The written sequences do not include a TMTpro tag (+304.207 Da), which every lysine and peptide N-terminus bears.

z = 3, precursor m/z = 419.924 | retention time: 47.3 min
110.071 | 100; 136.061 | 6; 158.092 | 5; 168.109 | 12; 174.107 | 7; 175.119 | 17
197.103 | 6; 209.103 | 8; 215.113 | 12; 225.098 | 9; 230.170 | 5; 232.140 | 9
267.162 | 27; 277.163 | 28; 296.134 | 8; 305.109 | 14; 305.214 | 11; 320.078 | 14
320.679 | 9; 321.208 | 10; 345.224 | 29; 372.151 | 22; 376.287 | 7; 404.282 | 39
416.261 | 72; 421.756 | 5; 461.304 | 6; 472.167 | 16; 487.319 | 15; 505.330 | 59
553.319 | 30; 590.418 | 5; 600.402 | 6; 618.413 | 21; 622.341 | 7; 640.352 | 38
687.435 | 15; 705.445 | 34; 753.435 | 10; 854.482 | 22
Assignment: VTISHAIGR (prob. 99%)
Mods: only the fixed ones
Molecular formula: C49[13C]7H97N15[15N]2O15
Theoretical neutral mass: 1256.7526 Da
Explained intensity: 82%
Cleavages seen: 8 of 8
Order not shown by the fragments: none
Annotation:
ion	m/z
y1	175.119
y2	232.140
y3	345.224
y4	416.261
y5	553.319
y5 2+	277.163
y6	640.352
y6 2+	320.679
y7	753.435
y8	854.482
b1	404.282
b2	505.330
b3	618.413
b4	705.445
b5 2+	421.756
y1-NH3	158.092
y2-NH3	215.113
y6-H2O	622.341
b2-H2O	487.319
b3-H2O	600.402
b4-H2O	687.435
a1	376.287
a3	590.418
int(SH-CO)	197.103
int(HA)	209.103
int(SH)	225.098
int(SHA)	296.134
H immonium	110.071
whole tag	305.214

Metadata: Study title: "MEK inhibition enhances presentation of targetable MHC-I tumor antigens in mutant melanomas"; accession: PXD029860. Species: Homo sapiens. The study asks how MEK inhibition changes the repertoire of MHC-I-presented peptides in NRAS or BRAF mutant melanoma cell lines. Quantitative immunopeptidomics, with ubiquitination and protein expression profiling, compared MEK inhibitor-treated cells with controls to find upregulated tumor antigens that can then be targeted with pMHC-specific T cell engagers and antibody drug conjugates. Recorded for this sample: strain: SK-MEL-28; material: melanoma cells. The proteins underwent trypsin digestion. The measurements used Orbitrap Exploris 480 as the mass spectrometer and HCD for fragmentation.